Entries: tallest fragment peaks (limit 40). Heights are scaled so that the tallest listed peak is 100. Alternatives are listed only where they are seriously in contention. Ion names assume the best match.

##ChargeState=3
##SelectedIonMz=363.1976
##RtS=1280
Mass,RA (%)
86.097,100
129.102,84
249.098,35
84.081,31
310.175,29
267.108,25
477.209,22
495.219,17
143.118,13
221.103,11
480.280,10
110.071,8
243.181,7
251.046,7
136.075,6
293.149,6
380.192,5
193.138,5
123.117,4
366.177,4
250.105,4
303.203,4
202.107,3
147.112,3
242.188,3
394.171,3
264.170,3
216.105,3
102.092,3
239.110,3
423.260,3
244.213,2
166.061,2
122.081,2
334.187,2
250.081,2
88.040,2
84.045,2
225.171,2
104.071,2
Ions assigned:
* 310.175 = y(2)
* 423.260 = y(3)
* 480.280 = y(4)
* 267.108 = b(2)
* 380.192 = b(3)
* 495.219 = b(4)
* 293.149 = y(2)-NH3
* 249.098 = b(2)-H2O
* 477.209 = b(4)-H2O
* 239.110 = a(2)
* 242.188 = IK internal
* 366.177 = HID internal
* 84.045 = imm(E-H2O)
* 84.081 = imm(K-NH3)
* 86.097 = imm(L/I)
* 88.040 = imm(D)
* 110.071 = imm(H)
* 136.075 = imm(Y)
Best candidate: EHIDLGIKY (99%)
Modified residues: none
Calculated mass: 1086.5710 Da
Share of listed intensity explained: 64%
Bond coverage: 6 of 8
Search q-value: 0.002
Protein match: Large ribosomal subunit protein uL5 (RPL11, P62913)
Taxon: Homo sapiens
Measured neutral mass: 1086.571 Da
Stretches of unproven order: E1-H2, K8-Y9

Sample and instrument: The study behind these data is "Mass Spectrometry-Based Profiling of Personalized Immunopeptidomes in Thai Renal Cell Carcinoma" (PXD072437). The sample derives from Homo sapiens. Immunopeptidomes of renal cell carcinoma tumours from 13 patients were profiled to find tumour-specific HLA class I ligands and neoantigens. Patient exome sequencing gave personalised protein databases. Peptides were identified by database search and de novo sequencing, and each tumour's peptides were fractionated and run as a fraction series. Sample details: material: kidney tumour tissue; clinical group: renal cell carcinoma; extract: HLA class I immunopeptides (W6/32 immunoprecipitation); fraction: 3. A protease was not used on the sample before the peptides were measured. Measured on Q Exactive HF.